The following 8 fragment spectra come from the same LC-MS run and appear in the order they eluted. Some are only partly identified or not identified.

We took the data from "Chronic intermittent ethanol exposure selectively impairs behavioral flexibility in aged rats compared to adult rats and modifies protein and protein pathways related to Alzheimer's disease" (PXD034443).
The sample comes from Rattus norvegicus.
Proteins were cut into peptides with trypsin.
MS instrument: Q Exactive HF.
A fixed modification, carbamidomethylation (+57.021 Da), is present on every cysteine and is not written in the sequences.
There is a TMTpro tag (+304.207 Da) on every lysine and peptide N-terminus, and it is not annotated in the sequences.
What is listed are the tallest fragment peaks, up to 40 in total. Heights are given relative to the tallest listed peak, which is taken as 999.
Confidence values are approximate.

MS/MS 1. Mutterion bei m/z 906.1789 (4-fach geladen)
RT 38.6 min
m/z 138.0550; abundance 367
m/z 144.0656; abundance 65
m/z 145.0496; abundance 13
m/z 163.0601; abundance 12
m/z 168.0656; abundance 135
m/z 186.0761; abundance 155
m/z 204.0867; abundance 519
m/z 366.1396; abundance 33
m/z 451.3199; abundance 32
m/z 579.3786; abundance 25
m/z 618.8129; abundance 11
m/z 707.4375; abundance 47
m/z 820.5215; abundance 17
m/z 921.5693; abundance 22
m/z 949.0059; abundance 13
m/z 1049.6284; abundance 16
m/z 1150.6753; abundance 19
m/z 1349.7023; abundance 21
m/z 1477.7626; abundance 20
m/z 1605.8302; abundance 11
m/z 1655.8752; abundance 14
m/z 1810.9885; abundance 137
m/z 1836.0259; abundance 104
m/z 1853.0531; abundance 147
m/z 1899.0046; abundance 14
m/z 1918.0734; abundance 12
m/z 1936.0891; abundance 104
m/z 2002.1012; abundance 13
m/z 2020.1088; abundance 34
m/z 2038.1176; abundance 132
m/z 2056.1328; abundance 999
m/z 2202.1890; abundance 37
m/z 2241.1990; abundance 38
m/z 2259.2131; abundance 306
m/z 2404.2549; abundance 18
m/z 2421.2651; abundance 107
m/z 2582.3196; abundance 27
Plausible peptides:
  FN[Glycan:HexNAc4Hex5Fuc1]HTQTIQQK: very likely, 90%
Mods: an N-glycan of composition HexNAc4Hex5Fuc1 on N2; Share of listed intensity explained: 80%; Cleavages seen: 7 of 9
Annotation: y1+ +K (451.3199); y2+ +Q (579.3786); y3+ +Q (707.4375); y4+ +I (820.5215); y5+ +T (921.5693); y6+ +Q (1049.6284); y7+ +T (1150.6753); HexNAc fragment (138.0550); HexNAc fragment (144.0656); HexNAc-2H2O (168.0656); HexNAc-H2O (186.0761); HexNAc (204.0867); HexHexNAc (366.1396); Y0+ (1853.0531); Y1+ (2056.1328); Y1+Fuc+ (2202.1890); Y2+ (2259.2131); Y3+ (2421.2651)

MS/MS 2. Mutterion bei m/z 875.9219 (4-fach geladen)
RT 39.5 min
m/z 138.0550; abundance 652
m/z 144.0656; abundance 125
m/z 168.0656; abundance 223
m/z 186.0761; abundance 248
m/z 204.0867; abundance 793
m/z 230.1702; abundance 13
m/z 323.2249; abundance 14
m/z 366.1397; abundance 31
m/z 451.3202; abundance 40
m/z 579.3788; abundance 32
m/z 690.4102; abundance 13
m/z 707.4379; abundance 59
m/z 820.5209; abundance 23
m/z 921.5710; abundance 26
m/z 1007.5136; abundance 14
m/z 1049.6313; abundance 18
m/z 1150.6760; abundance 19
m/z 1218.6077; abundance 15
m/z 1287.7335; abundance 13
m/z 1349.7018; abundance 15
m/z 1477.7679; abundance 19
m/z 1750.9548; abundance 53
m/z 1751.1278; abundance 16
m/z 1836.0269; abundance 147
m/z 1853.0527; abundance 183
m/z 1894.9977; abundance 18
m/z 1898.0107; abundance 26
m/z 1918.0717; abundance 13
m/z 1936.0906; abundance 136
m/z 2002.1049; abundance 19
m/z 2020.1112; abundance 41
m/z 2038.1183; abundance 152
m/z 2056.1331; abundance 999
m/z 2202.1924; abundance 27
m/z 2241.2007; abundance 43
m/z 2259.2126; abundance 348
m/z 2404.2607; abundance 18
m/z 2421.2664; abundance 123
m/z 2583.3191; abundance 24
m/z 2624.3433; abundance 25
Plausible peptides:
  FN[Glycan:HexNAc5Hex3Fuc1]HTQTIQQK: very likely, 90%
Mods: an N-glycan of composition HexNAc5Hex3Fuc1 on N2; Share of listed intensity explained: 83%; Cleavages seen: 8 of 9
Annotation: y1+ +K (451.3202); y2+ +Q (579.3788); y3+ +Q (707.4379); y4+ +I (820.5209); y5+ +T (921.5710); y6+ +Q (1049.6313); y7+ +T (1150.6760); y8+ +H (1287.7335); y3-NH3+ (690.4102); HexNAc fragment (138.0550); HexNAc fragment (144.0656); HexNAc-2H2O (168.0656); HexNAc-H2O (186.0761); HexNAc (204.0867); HexHexNAc (366.1397); Y0+ (1853.0527); Y1+ (2056.1331); Y1+Fuc+ (2202.1924); Y2+ (2259.2126); Y3+ (2421.2664); Y4+ (2583.3191)

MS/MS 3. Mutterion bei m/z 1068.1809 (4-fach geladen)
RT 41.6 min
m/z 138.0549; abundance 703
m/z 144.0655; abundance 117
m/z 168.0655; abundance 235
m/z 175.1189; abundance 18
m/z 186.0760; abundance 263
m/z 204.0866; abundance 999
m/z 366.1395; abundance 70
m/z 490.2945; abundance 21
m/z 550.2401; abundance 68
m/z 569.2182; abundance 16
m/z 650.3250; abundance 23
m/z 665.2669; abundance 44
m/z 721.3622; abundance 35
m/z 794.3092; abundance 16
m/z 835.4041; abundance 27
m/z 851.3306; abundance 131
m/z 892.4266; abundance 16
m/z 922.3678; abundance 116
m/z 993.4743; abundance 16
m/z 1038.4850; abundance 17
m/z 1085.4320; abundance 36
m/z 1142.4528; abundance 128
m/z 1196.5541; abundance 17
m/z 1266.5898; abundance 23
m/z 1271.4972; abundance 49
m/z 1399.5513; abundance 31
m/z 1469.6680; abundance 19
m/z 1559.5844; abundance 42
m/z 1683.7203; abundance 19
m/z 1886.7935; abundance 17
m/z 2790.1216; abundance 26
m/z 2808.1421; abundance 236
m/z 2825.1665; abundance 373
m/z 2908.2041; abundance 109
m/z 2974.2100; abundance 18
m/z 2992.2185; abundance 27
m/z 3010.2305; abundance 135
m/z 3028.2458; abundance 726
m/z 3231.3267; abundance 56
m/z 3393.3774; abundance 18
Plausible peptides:
  GQCANGTCLCQEGYAGEDCSQR with an N-glycan of about 1445 Da, composition not settled: very likely, 90%
Annotation: y1+ +R (175.1189); y4+ +CSQ (550.2401); y5+ +D (665.2669); y6+ +E (794.3092); y7+ +G (851.3306); y8+ +A (922.3678); y9+ +Y (1085.4320); y10+ +G (1142.4528); y11+ +E (1271.4972); y12+ +Q (1399.5513); y13+ +C (1559.5844); b2+ +GQ (490.2945); b3+ +C (650.3250); b4+ +A (721.3622); b5+ +N (835.4041); b6+ +G (892.4266); b7+ +T (993.4743); b9+ +CL (1266.5898); b12+ +CQE (1683.7203); b14-NH3+ (1886.7935); HexNAc fragment (138.0549); HexNAc fragment (144.0655); HexNAc-2H2O (168.0655); HexNAc-H2O (186.0760); HexNAc (204.0866); HexHexNAc (366.1395); Y0+ (2825.1665); Y1+ (3028.2458); Y2+ (3231.3267); Y3+ (3393.3774)

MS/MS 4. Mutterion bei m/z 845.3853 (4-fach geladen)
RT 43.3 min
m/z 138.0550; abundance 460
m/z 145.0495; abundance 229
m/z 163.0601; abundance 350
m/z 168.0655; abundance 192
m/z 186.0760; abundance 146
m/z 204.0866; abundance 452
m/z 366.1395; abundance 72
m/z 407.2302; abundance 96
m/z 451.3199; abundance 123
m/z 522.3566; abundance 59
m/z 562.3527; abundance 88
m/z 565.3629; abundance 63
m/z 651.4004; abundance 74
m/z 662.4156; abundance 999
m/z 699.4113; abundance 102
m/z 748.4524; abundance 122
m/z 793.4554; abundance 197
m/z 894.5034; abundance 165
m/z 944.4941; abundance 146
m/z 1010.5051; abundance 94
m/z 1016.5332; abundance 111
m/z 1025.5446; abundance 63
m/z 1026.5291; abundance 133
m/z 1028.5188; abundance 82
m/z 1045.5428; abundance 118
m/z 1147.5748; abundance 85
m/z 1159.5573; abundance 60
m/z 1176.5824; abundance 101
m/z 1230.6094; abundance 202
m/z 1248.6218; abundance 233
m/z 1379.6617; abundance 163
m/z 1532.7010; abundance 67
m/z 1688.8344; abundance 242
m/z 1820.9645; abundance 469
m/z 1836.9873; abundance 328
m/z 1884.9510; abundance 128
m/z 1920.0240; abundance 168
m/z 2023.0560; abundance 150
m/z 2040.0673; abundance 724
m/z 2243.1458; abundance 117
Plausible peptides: unknown

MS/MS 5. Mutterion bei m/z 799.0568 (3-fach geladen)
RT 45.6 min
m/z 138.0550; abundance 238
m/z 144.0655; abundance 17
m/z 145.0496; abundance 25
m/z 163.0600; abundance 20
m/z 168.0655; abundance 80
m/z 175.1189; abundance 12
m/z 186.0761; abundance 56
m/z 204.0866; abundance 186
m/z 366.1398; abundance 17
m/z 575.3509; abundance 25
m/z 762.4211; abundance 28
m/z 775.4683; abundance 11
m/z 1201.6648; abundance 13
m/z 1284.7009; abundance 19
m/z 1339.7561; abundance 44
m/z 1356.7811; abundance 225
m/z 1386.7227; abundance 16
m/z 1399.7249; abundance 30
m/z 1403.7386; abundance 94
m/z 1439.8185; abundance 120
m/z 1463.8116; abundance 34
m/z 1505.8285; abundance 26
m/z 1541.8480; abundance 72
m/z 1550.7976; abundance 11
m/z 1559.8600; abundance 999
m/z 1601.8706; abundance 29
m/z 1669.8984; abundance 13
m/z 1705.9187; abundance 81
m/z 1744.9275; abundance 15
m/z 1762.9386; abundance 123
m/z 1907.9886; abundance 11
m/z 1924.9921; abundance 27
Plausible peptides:
  N[Glycan:HexNAc2Hex3Fuc1]YTVVLSTR: very likely, 90%
Mods: an N-glycan of composition HexNAc2Hex3Fuc1 on N1; Share of listed intensity explained: 77%; Cleavages seen: 3 of 8; Source protein: Mammalian ependymin-related protein 1 (Epdr1, Q5XII0); Location: 182-190; Species: Rattus norvegicus
Annotation: y1+ +R (175.1189); y5+ (575.3509); y7+ +TV (775.4683); HexNAc fragment (138.0550); HexNAc fragment (144.0655); HexNAc-2H2O (168.0655); HexNAc-H2O (186.0761); HexNAc (204.0866); HexHexNAc (366.1398); Y0+ (1356.7811); Y1+ (1559.8600); Y1+Fuc+ (1705.9187); Y2+ (1762.9386); Y3+ (1924.9921)

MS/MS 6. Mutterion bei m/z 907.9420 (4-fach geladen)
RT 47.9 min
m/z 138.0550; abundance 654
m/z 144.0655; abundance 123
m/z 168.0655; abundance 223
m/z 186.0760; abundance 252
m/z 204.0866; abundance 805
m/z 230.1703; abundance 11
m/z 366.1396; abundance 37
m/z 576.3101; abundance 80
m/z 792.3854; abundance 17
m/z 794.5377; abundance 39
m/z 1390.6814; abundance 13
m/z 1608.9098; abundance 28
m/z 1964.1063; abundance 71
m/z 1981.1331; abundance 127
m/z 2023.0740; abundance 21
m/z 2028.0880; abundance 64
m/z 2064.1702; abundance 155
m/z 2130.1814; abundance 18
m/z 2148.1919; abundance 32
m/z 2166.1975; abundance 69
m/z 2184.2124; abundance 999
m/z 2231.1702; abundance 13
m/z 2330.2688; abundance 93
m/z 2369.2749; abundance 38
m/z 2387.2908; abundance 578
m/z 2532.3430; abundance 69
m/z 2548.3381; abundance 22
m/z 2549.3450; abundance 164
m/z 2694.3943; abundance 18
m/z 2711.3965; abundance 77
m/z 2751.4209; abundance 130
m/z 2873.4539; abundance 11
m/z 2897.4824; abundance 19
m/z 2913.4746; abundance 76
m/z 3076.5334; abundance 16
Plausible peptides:
  GKPAN[Glycan:HexNAc5Hex3Fuc1]ITDSLSNR: very likely, 90%
Mods: an N-glycan of composition HexNAc5Hex3Fuc1 on N5; Share of listed intensity explained: 83%; Cleavages seen: 3 of 12
Annotation: y5+ (576.3101); y7+ +TD (792.3854); b2+ +GK (794.5377); HexNAc fragment (138.0550); HexNAc fragment (144.0655); HexNAc-2H2O (168.0655); HexNAc-H2O (186.0760); HexNAc (204.0866); HexHexNAc (366.1396); Y0+ (1981.1331); Y1+ (2184.2124); Y1+Fuc+ (2330.2688); Y2+ (2387.2908); Y3+ (2549.3450); Y4+ (2711.3965); Y5+ (2873.4539)

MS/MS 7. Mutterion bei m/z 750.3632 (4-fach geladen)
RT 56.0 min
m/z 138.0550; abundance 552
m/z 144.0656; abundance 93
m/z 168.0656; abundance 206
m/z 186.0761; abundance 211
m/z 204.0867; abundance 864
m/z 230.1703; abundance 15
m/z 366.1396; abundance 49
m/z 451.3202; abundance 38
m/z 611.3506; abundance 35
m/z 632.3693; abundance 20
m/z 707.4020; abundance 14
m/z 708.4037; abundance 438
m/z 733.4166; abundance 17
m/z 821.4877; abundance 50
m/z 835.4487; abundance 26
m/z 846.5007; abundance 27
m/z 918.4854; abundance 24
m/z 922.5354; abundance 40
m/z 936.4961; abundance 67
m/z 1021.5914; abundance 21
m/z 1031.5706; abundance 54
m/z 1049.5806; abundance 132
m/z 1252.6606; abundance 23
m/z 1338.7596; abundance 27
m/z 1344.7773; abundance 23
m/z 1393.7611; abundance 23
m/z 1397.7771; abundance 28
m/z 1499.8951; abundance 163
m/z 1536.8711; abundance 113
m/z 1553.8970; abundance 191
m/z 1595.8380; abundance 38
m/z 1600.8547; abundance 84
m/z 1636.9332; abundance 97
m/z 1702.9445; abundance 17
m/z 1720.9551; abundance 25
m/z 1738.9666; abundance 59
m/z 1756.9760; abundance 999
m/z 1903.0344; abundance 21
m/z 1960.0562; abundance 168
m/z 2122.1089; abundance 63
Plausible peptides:
  GGN[Glycan:HexNAc4Hex3Fuc1]VTLPCK: very likely, 90%
Mods: an N-glycan of composition HexNAc4Hex3Fuc1 on N3; Share of listed intensity explained: 79%; Cleavages seen: 5 of 8; Source protein: Hyaluronan and proteoglycan link protein 1 (Hapln1, P03994); Location: 54-62; Species: Rattus norvegicus
Annotation: y1+ +K (451.3202); y2+ +C (611.3506); y3+ +P (708.4037); y4+ +L (821.4877); y5+ +T (922.5354); b4+ (632.3693); b5+ +T (733.4166); b6+ +L (846.5007); HexNAc fragment (138.0550); HexNAc fragment (144.0656); HexNAc-2H2O (168.0656); HexNAc-H2O (186.0761); HexNAc (204.0867); HexHexNAc (366.1396); Y0+ (1553.8970); Y1+ (1756.9760); Y1+Fuc+ (1903.0344); Y2+ (1960.0562); Y3+ (2122.1089)

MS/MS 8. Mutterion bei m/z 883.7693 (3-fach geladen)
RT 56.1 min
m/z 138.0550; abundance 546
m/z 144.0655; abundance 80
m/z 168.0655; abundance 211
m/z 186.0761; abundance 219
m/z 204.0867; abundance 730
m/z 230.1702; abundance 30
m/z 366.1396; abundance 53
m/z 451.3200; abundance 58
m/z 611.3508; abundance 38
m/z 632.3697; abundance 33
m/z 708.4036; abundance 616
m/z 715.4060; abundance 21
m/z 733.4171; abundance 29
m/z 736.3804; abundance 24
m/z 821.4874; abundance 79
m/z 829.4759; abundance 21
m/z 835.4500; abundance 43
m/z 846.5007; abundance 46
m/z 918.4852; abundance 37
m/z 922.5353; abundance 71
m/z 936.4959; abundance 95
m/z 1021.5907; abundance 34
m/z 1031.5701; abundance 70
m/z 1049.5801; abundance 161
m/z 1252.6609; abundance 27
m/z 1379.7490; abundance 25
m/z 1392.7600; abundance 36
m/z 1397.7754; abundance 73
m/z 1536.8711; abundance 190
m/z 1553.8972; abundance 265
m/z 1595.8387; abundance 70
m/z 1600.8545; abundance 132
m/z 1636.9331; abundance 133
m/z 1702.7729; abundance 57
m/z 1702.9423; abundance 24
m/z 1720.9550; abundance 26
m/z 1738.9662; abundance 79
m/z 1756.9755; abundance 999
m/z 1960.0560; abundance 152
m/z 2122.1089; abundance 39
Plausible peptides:
  GGN[Glycan:HexNAc3Hex3]VTLPCK: very likely, 90%
Mods: an N-glycan of composition HexNAc3Hex3 on N3; Share of listed intensity explained: 76%; Cleavages seen: 5 of 8; Source protein: Hyaluronan and proteoglycan link protein 1 (Hapln1, P03994); Location: 54-62; Species: Rattus norvegicus
Annotation: y1+ +K (451.3200); y2+ +C (611.3508); y3+ +P (708.4036); y4+ +L (821.4874); y5+ +T (922.5353); b4+ (632.3697); b5+ +T (733.4171); b6+ +L (846.5007); b5-H2O+ (715.4060); b6-NH3+ (829.4759); HexNAc fragment (138.0550); HexNAc fragment (144.0655); HexNAc-2H2O (168.0655); HexNAc-H2O (186.0761); HexNAc (204.0867); HexHexNAc (366.1396); Y0+ (1553.8972); Y1+ (1756.9755); Y2+ (1960.0560); Y3+ (2122.1089)